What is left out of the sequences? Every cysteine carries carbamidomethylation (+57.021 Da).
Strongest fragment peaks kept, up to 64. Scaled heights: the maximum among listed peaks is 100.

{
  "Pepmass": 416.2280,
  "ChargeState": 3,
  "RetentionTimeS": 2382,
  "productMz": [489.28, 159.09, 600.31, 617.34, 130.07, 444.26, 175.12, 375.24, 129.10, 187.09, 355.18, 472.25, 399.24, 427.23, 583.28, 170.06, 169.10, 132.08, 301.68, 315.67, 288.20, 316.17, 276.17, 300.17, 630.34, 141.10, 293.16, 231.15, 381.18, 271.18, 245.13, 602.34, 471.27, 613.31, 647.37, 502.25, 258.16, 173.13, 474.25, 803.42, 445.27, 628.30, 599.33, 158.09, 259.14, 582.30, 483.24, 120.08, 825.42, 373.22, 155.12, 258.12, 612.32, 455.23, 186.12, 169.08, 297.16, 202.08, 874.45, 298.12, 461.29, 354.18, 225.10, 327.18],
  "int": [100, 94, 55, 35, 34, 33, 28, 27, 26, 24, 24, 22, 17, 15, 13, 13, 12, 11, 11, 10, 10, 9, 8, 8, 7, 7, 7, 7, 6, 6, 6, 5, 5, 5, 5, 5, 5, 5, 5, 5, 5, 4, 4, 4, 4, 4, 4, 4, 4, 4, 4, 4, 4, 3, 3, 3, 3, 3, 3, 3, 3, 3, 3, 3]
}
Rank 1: KFPAWQNSIR
Certainty: firm
Mods: none
Formula: C58H87N17O14
Theoretical neutral mass: 1245.6618 Da
Precursor error: +0.3 ppm
Share of listed intensity explained: 71%
Order not shown by the fragments: K1-F2
Matched peaks:
- 120.08: immonium F
- 141.10: int PA-CO
- 158.09: y1-NH3
- 159.09: immonium W
- 169.10: int PA
- 175.12: y1
- 202.08: int NS
- 245.13: int FP
- 258.12: int AW
- 258.16: b2-H2O
- 259.14: b2-NH3
- 271.18: y2-NH3
- 276.17: b2
- 288.20: y2
- 300.17: y5-H2O^2
- 315.67: b5^2
- 316.17: int FPA
- 355.18: int PAW
- 373.22: b3
- 375.24: y3
- 427.23: b4-NH3
- 444.26: b4
- 471.27: y4-H2O
- 472.25: y4-NH3
- 483.24: int PAWQ
- 489.28: y4
- 502.25: int FPAW
- 599.33: y5-H2O
- 600.31: y5-NH3
- 602.34: a5
- 613.31: b5-NH3
- 617.34: y5
- 630.34: b5
- 803.42: y6
- 874.45: y7

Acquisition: The sample was taken from Homo sapiens. The enzyme used for digestion was trypsin. The method of fragmentation was HCD.